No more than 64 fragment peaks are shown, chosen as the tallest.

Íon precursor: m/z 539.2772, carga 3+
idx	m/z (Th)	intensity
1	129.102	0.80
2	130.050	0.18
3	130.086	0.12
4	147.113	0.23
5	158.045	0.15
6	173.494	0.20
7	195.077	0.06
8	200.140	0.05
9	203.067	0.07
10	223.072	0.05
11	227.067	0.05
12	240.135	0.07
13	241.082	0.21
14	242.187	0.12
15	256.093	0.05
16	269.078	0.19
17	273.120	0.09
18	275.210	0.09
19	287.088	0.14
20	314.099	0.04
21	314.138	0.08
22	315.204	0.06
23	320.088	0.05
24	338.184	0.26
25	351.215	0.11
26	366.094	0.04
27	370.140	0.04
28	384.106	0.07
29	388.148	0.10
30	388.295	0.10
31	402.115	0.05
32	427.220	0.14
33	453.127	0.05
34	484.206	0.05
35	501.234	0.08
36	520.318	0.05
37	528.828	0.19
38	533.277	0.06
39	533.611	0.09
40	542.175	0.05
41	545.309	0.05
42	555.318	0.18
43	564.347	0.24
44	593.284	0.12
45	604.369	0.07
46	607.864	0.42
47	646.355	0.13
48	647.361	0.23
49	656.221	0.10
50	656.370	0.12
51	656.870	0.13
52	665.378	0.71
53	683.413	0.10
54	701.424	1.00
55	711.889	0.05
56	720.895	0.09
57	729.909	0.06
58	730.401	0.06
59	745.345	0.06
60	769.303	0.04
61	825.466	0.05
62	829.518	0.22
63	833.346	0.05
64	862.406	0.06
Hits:
- (fo)-EEDSANLKPSELKK, probability 80%
- other, probability 20%
Assigned peaks:
| m/z | ion |
|---|---|
| 701.424 | y6+ |
| 129.102 | y1-H2O+ |
| 665.378 | y12++ |
| 607.864 | y11++ |
| 564.347 | y10++ |
| 147.113 | y1+ |
| 829.518 | y7+ |
| 528.828 | y9++ |
| 269.078 | b2-H2O+ |
| 130.050 | a1+ |
| 555.318 | internal PSELK |
| 158.045 | b1+ |
| 287.088 | b2+ |
| 427.220 | internal PSEL |
| 656.870 | y12-NH3++ |
| 242.187 | internal LK |
| 130.086 | y1-NH3+ |
| 656.370 | y12-H2O++ |
| 351.215 | y6++ |
| 388.295 | y3+ |
| 388.148 | internal DSAN |
| 656.221 | b6-H2O+ |
| 683.413 | y6-H2O+ |
| 275.210 | y2+ |
| 273.120 | internal SAN |
| 720.895 | y13-H2O++ |
| 533.611 | p-NH3+++ |
| 314.138 | internal PSE |
| 604.369 | y5+ |
| 384.106 | b3-H2O+ |
| 203.067 | internal DS |
| 533.277 | p-H2O+++ |
| 402.115 | b3+ |
| 542.175 | b5-H2O+ |
| 520.318 | y9-NH3++ |
| 769.303 | b7-H2O+ |

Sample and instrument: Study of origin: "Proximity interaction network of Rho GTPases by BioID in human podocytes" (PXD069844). Sample source (organism): Homo sapiens. Proteins were digested with trypsin. Mass spectrometer used: Orbitrap Fusion.